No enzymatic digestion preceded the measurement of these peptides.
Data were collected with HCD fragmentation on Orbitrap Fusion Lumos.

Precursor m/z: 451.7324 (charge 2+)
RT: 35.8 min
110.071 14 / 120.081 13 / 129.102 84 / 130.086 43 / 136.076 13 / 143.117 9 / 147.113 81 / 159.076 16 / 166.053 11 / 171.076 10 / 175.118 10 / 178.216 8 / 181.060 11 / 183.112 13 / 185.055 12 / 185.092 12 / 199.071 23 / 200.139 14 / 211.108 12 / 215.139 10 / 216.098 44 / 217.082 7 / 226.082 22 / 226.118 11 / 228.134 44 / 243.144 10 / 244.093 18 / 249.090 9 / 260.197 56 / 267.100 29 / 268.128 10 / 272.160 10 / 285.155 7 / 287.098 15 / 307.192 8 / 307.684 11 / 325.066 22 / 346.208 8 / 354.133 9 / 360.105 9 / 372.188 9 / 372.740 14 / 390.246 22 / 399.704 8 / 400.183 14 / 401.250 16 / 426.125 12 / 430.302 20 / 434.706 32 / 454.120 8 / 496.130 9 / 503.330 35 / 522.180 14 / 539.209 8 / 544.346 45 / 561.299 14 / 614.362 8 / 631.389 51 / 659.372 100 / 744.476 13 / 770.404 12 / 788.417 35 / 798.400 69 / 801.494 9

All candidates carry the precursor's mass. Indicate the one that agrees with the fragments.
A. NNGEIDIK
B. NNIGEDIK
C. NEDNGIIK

Candidate C, NEDNGIIK. In terms of matched b and y ions, the counts are 3 for A, 3 for B and 7 for C.

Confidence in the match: 99%
What each peak is:
- 129.102: y1-H2O+
- 130.086: y1-NH3+
- 147.113: y1+
- 216.098: a2+
- 226.082: b2-H2O+
- 244.093: b2+
- 260.197: y2+
- 285.155: internal NGI
- 287.098: internal DNG
- 400.183: internal DNGI
- 430.302: y4+
- 544.346: y5+
- 659.372: y6+
- 770.404: y7-H2O+
- 788.417: y7+